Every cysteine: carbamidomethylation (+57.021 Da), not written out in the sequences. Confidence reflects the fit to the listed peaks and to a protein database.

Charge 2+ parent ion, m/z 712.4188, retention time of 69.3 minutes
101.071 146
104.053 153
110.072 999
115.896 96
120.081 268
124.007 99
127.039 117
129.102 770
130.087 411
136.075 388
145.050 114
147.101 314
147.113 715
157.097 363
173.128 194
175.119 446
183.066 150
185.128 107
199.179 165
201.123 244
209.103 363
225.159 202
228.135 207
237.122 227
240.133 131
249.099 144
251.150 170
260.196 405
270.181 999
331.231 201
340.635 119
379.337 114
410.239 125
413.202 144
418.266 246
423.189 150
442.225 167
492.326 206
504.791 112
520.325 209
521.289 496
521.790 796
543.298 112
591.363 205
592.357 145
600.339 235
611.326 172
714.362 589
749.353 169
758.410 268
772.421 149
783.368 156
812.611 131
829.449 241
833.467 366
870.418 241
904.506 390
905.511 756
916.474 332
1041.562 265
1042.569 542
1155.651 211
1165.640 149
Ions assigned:
270.181: b3
110.072: H immonium
129.102: a2
147.113: y1
521.289: y11^2
130.087: y1-NH3
260.196: y2
904.506: y10
833.467: y9
157.097: b2
1041.562: y11
418.266: y4
520.325: b5
228.135: internal GVA
492.326: a5
591.363: b6
331.231: y3
Match: GVILHASTGVASALK
Certainty: 99%
Modifications: none; Theoretical neutral mass: 1422.8195 Da; Intensity explained: 41%; Backbone bonds with an ion: 9 of 14; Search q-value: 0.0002; Observed mass: 1422.823 Da

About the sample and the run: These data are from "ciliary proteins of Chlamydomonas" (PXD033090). Sample origin: Chlamydomonas reinhardtii. Sample details: strain: 21gr (CC-1690, mt+); genotype: wild type; material: cilia. The proteins underwent trypsin digestion. Spectra were recorded on Q Exactive HF using HCD fragmentation.